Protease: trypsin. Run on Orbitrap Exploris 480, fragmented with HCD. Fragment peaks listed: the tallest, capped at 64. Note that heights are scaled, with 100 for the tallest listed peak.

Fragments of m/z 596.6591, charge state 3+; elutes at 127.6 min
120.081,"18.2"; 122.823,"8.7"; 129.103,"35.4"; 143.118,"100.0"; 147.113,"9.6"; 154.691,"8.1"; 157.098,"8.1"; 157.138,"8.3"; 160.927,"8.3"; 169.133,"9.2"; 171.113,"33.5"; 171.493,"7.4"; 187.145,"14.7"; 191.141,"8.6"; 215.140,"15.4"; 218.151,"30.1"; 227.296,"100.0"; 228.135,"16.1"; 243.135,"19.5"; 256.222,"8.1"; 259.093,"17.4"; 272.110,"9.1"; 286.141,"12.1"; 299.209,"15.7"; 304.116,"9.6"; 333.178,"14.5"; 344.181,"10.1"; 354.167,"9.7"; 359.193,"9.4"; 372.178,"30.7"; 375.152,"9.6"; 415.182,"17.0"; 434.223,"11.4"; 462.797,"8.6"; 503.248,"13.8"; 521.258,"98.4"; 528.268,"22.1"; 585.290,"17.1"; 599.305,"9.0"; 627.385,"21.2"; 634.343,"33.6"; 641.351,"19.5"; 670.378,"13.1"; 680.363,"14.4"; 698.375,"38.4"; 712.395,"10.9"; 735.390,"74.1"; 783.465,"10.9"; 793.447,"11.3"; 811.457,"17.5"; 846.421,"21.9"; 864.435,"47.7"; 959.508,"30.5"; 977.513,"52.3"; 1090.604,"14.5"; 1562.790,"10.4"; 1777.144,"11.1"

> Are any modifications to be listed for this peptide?
Nope.

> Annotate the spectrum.
y1-H2O (129.103), a2 (143.118), y1 (147.113), GV internal (157.098), b2 (171.113), TI-CO internal (187.145), TI internal (215.140), y2 (218.151), b3 (228.135), EL internal (243.135), EE internal (259.093), GVE internal (286.141), STD internal (304.116), y3 (333.178), LET internal (344.181), EEL-H2O internal (354.167), y7-H2O++ (359.193), EEL internal (372.178), STDA internal (375.152), GVEE internal (415.182), y4 (434.223), y5-H2O (503.248), y5 (521.258), b6 (585.290), y6 (634.343), a7 (670.378), b7-H2O (680.363), b7 (698.375), y7 (735.390), a8 (783.465), b8-H2O (793.447), b8 (811.457), y8-H2O (846.421), y8 (864.435), y9-H2O (959.508), y9 (977.513), y10 (1090.604)

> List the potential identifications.
1. GLGVEELILETISTDAK, 99%

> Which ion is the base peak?
m/z 143.118 is assigned as a2, that is, the first 2 residues (GL), charge 1+, minus CO.